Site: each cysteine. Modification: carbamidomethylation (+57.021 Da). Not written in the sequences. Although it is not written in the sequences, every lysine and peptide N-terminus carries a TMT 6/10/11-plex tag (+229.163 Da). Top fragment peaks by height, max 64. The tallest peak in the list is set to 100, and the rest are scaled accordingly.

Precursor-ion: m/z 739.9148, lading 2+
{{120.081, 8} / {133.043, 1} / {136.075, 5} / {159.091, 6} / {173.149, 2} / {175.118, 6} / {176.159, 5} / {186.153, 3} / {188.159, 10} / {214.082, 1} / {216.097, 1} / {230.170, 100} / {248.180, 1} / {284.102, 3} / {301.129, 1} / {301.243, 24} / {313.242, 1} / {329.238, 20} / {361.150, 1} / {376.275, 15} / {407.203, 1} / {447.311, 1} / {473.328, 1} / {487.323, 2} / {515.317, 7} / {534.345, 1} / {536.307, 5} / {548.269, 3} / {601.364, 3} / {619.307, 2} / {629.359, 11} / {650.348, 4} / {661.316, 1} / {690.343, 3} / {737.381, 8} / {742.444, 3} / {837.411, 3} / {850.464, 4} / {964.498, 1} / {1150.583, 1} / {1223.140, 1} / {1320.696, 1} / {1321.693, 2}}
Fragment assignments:
m/z 133.043: imm. C(cam)
m/z 159.091: imm. W
m/z 230.170: cleaved tag
m/z 301.243: a1
m/z 329.238: b1
m/z 376.275: y1
m/z 487.323: a2
m/z 515.317: b2
m/z 536.307: y2
m/z 601.364: a3
m/z 629.359: b3
m/z 650.348: y3
m/z 737.381: y4
m/z 742.444: b4
m/z 850.464: y5
m/z 964.498: y6
m/z 1150.583: y7
Proposed sequence: VWNLSNCK
Probability correct: 99%
Alternative assignments: none close
Theoretical neutral mass: 1477.8117 Da
Explained intensity: 76%
Observed mass: 1477.815 Da
Order taken from the database: none

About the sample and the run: enzyme=trypsin. The mass spectrometer used was Q Exactive, with HCD as the fragmentation method.